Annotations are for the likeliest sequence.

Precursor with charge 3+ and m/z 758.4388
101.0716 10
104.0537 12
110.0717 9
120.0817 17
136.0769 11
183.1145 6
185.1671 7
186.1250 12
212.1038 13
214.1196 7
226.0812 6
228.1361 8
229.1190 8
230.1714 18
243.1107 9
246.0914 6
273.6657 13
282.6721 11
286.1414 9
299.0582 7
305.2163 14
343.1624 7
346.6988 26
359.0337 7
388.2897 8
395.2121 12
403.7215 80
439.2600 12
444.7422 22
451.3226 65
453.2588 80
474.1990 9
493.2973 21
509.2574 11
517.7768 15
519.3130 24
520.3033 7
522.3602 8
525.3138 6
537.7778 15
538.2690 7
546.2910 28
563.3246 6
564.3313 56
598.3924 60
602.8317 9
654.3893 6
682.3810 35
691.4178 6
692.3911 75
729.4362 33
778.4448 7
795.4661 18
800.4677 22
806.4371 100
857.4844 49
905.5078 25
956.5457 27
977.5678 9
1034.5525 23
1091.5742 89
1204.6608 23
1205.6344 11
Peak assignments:
y1+ +K[TMTpro]: 451.3226
y2+ +F: 598.3924
y3+ +M: 729.4362
y4+ +A: 800.4677
y5+ +G: 857.4844
y6+ +V: 956.5457
b2+ +[TMTpro]-ST: 493.2973
b3+ +A: 564.3313
b4+ +Q: 692.3911
b5+ +N: 806.4371
b6+ +V: 905.5078
b7+ +E: 1034.5525
b8+ +G: 1091.5742
b9+ +I: 1204.6608
a5+: 778.4448
int. NV-CO: 186.1250
int. NV: 214.1196
int. VGA: 228.1361
int. VE: 229.1190
int. QN: 243.1107
int. VEG: 286.1414
int. NVE: 343.1624
immonium Q: 101.0716
immonium M: 104.0537
immonium F: 120.0817
whole tag: 305.2163
Candidate peptides:
1) [TMTpro]-STAQNVEGIIVGAMFK[TMTpro] (confidence 99%)
Modifications: a TMTpro tag on the N-terminus and a TMTpro tag on K16
Chemical formula: C89[13C]14H171N21[15N]4O29S
Error: +8.8 ppm
Explained intensity: 58%
Protein match: Protein unc-80 homolog (Unc80, Q8BLN6)
Residues: 894-909
Precursor neutral mass: 2272.295 Da
Order not shown by the fragments: S1-T2

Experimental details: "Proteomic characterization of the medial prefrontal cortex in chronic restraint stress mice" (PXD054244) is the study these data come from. The material is from Mus musculus. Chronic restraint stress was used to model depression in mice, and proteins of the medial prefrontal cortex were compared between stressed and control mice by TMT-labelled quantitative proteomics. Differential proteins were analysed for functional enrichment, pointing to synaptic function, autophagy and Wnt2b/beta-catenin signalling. Digest: trypsin. The measurements were made on Orbitrap Fusion Lumos.